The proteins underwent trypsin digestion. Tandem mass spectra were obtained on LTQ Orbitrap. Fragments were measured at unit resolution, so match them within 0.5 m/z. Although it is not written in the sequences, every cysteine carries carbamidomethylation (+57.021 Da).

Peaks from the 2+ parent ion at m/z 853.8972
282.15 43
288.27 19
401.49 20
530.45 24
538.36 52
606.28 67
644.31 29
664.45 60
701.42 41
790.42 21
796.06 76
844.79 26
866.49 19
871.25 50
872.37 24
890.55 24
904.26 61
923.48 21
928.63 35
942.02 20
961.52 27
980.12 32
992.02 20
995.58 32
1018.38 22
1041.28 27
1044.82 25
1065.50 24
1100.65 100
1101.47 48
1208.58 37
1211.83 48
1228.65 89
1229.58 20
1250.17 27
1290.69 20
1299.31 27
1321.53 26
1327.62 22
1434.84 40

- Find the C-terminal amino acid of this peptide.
  It is arginine (R).

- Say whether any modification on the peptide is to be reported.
  Yes: acetylation on the N-terminus and phosphorylation on S2.

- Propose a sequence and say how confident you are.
  (ac)-GS(ph)LVQGDDFQHILR
How sure: 99%

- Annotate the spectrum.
  288.27 y2, 401.49 y3, 538.36 y4, 928.63 y7, 1100.65 y9, 1228.65 y10, 1327.62 y11, 1041.28 b9, 282.15 b3-H3PO4, 1208.58 b11-H3PO4, 1321.53 b12-H3PO4, 1434.84 b13-H3PO4, 866.49 a8, 664.45 b6 or y11(2+), 844.79 prec-H2O(2+), 1101.47 y9 iso1, 1229.58 y10 iso1

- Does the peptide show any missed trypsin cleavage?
  No missed sites.

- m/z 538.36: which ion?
  What appears at m/z 538.36 is y4, namely the last 4 residues (HILR), charge 1+.

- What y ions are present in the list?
  y2, y3, y4, y7, y9, y10 and y11.